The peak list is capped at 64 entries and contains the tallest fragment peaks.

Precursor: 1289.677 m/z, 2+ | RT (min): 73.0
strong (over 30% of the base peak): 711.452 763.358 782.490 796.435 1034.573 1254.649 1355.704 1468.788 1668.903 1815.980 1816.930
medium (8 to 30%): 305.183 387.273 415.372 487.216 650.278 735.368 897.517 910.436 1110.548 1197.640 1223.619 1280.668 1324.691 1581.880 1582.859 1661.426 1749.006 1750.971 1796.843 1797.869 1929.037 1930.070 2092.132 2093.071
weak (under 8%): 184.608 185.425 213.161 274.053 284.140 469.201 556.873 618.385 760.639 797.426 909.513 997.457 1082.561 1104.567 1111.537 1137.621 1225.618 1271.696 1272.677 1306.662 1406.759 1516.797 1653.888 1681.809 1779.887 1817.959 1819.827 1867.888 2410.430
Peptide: KGGEDYIFSLLTGYHDAPAGVVLR (90%)
Molecular formula: C118H180N30O35; Calculated mass: 2577.3227 Da; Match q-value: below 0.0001; Organism: Drosophila melanogaster; Precursor neutral mass: 2577.339 Da; Order not shown by the fragments: G2-D5, P18-V21, V22-R24
Ion assignments: y3+ +VLR = 387.273, y7+ = 711.452, y8+ +A = 782.490, y9+ +D = 897.517, y10+ +H = 1034.573, y11+ +Y = 1197.640, y12+ +G = 1254.649, y13+ +T = 1355.704, y14+ +L = 1468.788, y15+ +L = 1581.880, y16+ +S = 1668.903, y17+ +F = 1815.980, y18+ +I = 1929.037, y19+ +Y = 2092.132, y23++ = 1225.618, b5+ = 487.216, b6+ +Y = 650.278, b7+ +I = 763.358, b8+ +F = 910.436, b9+ +S = 997.457, b10+ +L = 1110.548, b11+ +L = 1223.619, b12+ +T = 1324.691, b15+ +GYH = 1681.809, b16+ +D = 1796.843, b17+ +A = 1867.888, b5-H2O+ = 469.201, b12-H2O+ = 1306.662, a7+ = 735.368, precursor-H2O++ = 1280.668, internal VL = 213.161

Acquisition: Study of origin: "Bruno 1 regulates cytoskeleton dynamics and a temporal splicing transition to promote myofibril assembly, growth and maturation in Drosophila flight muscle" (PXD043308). Source organism: Drosophila melanogaster. The sample: material: flight muscle. The sample was digested using trypsin. Acquisition: HCD on Q Exactive HF.